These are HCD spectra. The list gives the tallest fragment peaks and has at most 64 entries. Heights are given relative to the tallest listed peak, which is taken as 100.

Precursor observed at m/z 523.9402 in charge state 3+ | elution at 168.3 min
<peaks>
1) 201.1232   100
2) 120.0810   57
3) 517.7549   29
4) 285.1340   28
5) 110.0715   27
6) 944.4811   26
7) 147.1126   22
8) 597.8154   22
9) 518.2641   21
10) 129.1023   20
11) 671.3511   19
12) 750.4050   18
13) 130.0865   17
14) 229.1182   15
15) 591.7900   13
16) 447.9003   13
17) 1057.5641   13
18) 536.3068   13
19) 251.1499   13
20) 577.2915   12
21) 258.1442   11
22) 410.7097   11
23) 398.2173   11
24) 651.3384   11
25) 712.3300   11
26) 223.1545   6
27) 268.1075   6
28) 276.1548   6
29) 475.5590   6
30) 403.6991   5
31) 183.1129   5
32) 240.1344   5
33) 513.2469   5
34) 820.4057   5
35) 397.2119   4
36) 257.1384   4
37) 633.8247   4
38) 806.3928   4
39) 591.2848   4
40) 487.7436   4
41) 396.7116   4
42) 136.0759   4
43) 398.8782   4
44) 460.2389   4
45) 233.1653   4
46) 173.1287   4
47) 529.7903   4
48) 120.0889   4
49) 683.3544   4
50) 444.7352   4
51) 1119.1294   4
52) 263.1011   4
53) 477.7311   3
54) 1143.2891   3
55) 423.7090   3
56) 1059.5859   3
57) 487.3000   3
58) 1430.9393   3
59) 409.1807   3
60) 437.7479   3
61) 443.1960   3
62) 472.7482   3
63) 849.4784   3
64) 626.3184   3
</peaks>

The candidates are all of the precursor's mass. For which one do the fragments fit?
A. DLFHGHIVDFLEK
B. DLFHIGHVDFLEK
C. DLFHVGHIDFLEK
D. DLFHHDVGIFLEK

Answer: B
Looking at matched b and y ions, we get 15 for A, 19 for B, 14 for C and 10 for D.

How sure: 0.99
Fragment matches:
110.07	H immonium
120.08	F immonium
129.10	y1-H2O
130.09	y1-NH3
147.11	y1
201.12	a2
223.15	internal HI-CO
229.12	b2
251.15	internal HI
257.14	internal FH-CO
258.14	y2-H2O
263.10	internal DF
276.15	y2
285.13	internal FH
398.22	internal LFH
398.88	y10+++
409.18	internal GHVD
410.71	b7++
447.90	y11+++
460.24	b8++
472.75	y8++
513.25	b4
517.75	b9++
518.26	parent-NH3+++
536.31	y4
591.28	b10++
597.82	y10++
626.32	b5
651.34	y5
671.35	y11++
683.35	b6
750.41	y6
820.41	b7
944.48	y8
1057.56	y9